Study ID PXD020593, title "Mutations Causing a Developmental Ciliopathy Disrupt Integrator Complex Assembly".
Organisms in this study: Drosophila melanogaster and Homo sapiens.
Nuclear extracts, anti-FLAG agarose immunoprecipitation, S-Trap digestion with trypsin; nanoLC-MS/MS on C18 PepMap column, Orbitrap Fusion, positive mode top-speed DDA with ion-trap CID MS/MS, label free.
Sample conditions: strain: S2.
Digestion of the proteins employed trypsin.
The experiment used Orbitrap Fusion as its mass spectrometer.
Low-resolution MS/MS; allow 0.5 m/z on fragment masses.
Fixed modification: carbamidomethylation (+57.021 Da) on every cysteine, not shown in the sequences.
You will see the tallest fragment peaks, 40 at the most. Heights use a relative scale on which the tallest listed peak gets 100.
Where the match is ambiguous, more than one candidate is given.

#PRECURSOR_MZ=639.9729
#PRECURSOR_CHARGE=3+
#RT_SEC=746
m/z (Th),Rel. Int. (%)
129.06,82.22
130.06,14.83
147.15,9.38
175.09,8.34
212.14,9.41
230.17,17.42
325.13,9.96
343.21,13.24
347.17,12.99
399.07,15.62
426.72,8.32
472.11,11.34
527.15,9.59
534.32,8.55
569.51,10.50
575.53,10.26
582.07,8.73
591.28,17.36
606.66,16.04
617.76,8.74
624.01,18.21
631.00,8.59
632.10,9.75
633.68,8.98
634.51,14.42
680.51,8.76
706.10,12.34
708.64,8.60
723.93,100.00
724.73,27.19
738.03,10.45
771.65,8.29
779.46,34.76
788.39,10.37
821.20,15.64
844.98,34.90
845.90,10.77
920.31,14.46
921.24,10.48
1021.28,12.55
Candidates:
- TKLEPGEDKVDDEDATR 0.99
Calculated monoisotopic mass: 1916.8963 Da; Matched intensity: 54%; Backbone bonds with an ion: 9 of 16; Protein: Integrator complex subunit 5 (omd, Q9VFS6); Taxon: Drosophila melanogaster; Neutral mass: 1916.897 Da; Residues whose order the peaks leave open: T1-K2, P5-K9, E13-D14, A15-T16
Marked peaks: 175.09 -> y1, 347.17 -> y3, 591.28 -> y5, 706.10 -> y6, 821.20 -> y7, 920.31 -> y8, 723.93 -> y13(2+), 788.39 -> y14(2+), 844.98 -> y15(2+), 230.17 -> b2, 343.21 -> b3, 472.11 -> b4, 779.46 -> y14-18(2+), 212.14 -> b2-18, 325.13 -> b3-18, 426.72 -> b8-18(2+), 582.07 -> b16(3+) or y10(2+), 606.66 -> b11(2+) or y16(3+), 921.24 -> y8 isotope